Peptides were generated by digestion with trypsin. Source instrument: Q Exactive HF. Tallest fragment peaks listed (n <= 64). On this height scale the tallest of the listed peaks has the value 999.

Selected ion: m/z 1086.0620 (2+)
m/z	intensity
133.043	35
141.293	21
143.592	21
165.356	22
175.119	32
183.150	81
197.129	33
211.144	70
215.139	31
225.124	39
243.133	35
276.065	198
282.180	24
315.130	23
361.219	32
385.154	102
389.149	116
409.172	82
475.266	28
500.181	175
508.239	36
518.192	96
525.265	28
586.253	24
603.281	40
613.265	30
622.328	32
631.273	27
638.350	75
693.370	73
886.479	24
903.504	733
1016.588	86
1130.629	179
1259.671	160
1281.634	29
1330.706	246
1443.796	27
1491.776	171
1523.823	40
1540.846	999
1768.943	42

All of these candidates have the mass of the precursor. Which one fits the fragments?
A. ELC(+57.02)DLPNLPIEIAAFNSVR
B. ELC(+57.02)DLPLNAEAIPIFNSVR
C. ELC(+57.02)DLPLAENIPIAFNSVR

Pick C, ELC(+57.02)DLPLAENIPIAFNSVR. Matched fragment ions of the b and y series: 11 for A, 12 for B and 16 for C.

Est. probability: 99%
Ions assigned:
  133.043 C(cam) immonium
  175.119 y1
  183.150 int(LP-CO)
  211.144 int(LP)
  215.139 a2
  225.124 b2-H2O
  243.133 b2
  276.065 int(C(+57.02)D)
  282.180 int(PLA)
  315.130 int(AEN)
  361.219 y3
  385.154 b3-H2O
  389.149 int(LC(+57.02)D)
  475.266 y4
  500.181 b4-H2O
  518.192 b4
  525.265 int(PLAEN)
  603.281 a5
  613.265 b5-H2O
  622.328 y5
  631.273 b5
  638.350 int(PLAENI)
  693.370 y6
  886.479 y8-NH3
  903.504 y8
  1016.588 y9
  1130.629 y10
  1259.671 y11
  1330.706 y12
  1443.796 y13
  1523.823 y14-NH3
  1540.846 y14
  1768.943 y16